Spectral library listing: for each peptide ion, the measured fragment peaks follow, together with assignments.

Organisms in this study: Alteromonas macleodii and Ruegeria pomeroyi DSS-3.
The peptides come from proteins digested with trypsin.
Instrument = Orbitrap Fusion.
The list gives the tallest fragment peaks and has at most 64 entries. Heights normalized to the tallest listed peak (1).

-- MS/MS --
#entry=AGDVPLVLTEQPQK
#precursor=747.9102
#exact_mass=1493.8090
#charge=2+
169.10  0.01
172.11  0.06
175.09  0.06
175.12  0.05
183.15  0.23 internal PL-CO
185.16  0.03 internal LV-CO
187.11  0.14
187.14  0.03 internal LT-CO
197.13  0.03 internal VP
203.08  0.05
211.14  0.32 internal PL
211.16  0.01
213.16  0.04 internal LV
215.14  0.03 internal LT
216.10  0.06 a3
226.12  0.13 internal QP
228.17  0.02
244.09  1.00 b3
272.12  0.03 internal GDV
275.17  0.01 y2
297.16  0.05
298.14  0.01
301.19  0.05
310.21  0.21 internal VPL
315.17  0.34 a4
337.19  0.02
341.14  0.06 internal TEQ-H2O
343.16  0.10 b4
354.21  0.02 y3-H2O
358.21  0.05
359.16  0.04 internal TEQ
372.22  0.44 y3
395.30  0.03
408.22  0.03
412.22  0.01 a5
423.30  0.07 internal PLVL
440.21  0.01 b5
454.23  0.03
472.24  0.04 internal LTEQ
482.27  0.07 y4-H2O
483.26  0.12 y4-NH3
500.28  0.08 y4
507.29  0.02
524.34  0.04 internal PLVLT
531.28  0.04
535.29  0.01 b6-H2O
553.30  0.06 b6
566.43  0.02
576.83  0.12 y10 2+
629.32  0.08 y5
630.33  0.03
653.38  0.04 internal PLVLTE
670.41  0.04
730.37  0.21 y6
763.43  0.02
781.44  0.10
843.46  0.31 y7
942.52  0.26 y8
962.45  0.09
1055.61  0.11 y9
1135.65  0.01
1152.66  0.58 y10
1189.58  0.01
1291.62  0.02
ID confidence: secure

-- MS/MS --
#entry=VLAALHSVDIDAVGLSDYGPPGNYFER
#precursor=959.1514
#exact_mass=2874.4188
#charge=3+
171.11  0.14
175.12  0.46 y1
185.16  0.12 a2
187.11  0.07
187.14  0.11
199.18  0.12
201.12  0.11
213.16  0.14 b2
215.14  0.21
225.12  0.13
245.08  0.11
340.15  0.19
358.16  0.26
420.08  0.20
425.24  0.10
441.71  0.13 y7 2+
490.23  0.77 y8 2+
533.17  0.16
543.29  0.17
567.81  0.15 b11 2+
604.20  0.16
638.32  0.10
672.37  0.13 b14-H2O 2+
733.24  0.10
762.34  0.11
763.34  0.14
787.45  0.95
830.41  0.11
849.37  0.19
851.37  0.13
882.41  0.29 y7
906.50  0.14 b9
918.50  0.25
919.49  0.11
922.46  0.11
931.91  0.50
939.96  0.11
940.46  0.21
940.91  1.00
951.50  0.32
963.34  0.15
979.46  0.62 y8
981.45  0.11
1022.55  0.19
1036.49  0.53 y9
1047.53  0.15
1076.36  0.09
1094.38  0.31
1096.38  0.13
1134.62  0.18 b11
1148.57  0.26
1199.55  0.28 y10
1205.65  0.30 b12
1206.67  0.19
1277.62  0.18 b25-H2O 2+
1304.74  0.18
1305.72  0.11
1314.57  0.13 y11
1348.65  0.21
1361.74  0.23 b14
1401.62  0.22 y12
1409.66  0.14
1410.60  0.18
1571.71  0.12 y14
ID confidence: probable

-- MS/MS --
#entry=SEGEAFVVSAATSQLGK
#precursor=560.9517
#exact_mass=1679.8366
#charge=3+
157.13  0.22
159.08  0.24
159.09  0.34
169.10  0.13
171.08  0.17
171.11  0.28
173.09  0.07
173.13  0.11
175.12  0.56
185.13  0.14
185.16  0.31
187.07  0.17
187.11  0.15 y2-NH3
187.14  0.23
189.09  0.32 a2
197.13  0.21
199.18  0.13
201.09  0.13
201.12  1.00
204.13  0.22 y2
213.16  0.19
215.14  0.34
216.10  0.14
217.08  0.27 b2
228.13  0.07
229.12  0.45
230.11  0.23 internal SAA
240.10  0.12 internal GEA-H2O
243.13  0.32
258.11  0.34 internal GEA
272.17  0.18
317.22  0.21 y3
342.20  0.13
456.17  0.12 b5-H2O
460.24  0.14
498.21  0.11
529.35  0.39
532.31  0.21 y5
538.26  0.42
603.24  0.21 b6-H2O
603.32  0.09
621.25  0.15 b6
633.36  0.39 y6
651.35  0.51
674.33  0.15
675.33  0.16
685.36  0.14
686.37  0.17 y7-H2O
704.39  0.40 y7
718.36  0.14
720.32  0.22 b7
742.36  0.15
742.87  0.18
775.43  0.28 y8
776.43  0.07
780.39  0.51
788.43  0.13
846.45  0.14
862.46  0.50 y9
893.47  0.43
927.46  0.07
959.53  0.12
961.53  0.16 y10
1041.49  0.16
ID confidence: secure